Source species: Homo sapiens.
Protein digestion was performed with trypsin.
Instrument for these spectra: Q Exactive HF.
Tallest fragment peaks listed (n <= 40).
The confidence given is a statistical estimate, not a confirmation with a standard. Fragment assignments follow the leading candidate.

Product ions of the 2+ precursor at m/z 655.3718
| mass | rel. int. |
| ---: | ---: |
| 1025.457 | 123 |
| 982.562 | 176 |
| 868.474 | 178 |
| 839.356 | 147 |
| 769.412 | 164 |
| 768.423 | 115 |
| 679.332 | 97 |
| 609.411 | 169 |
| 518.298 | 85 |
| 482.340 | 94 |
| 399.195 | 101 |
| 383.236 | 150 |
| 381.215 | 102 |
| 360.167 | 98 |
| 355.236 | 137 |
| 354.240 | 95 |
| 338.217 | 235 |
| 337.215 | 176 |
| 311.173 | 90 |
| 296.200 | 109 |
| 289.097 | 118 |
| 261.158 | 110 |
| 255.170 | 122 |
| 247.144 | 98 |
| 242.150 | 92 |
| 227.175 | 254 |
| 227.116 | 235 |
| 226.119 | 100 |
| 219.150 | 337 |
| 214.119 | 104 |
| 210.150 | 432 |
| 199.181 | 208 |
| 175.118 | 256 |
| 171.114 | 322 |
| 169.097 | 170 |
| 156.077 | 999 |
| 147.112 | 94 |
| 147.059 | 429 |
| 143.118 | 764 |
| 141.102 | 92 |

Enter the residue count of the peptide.
13 residues in total.

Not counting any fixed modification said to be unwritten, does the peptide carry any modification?
Nope.

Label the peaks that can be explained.
a2+ 143.12, b2+ 171.11, y8+ 868.47, y7+ 769.41, y3+ 381.22, y1+ 147.11, b3+ 242.15, b4-H2O+ 311.17

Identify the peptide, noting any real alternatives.
IGASIVTSLSSFK
How sure: very strong

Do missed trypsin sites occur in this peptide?
No.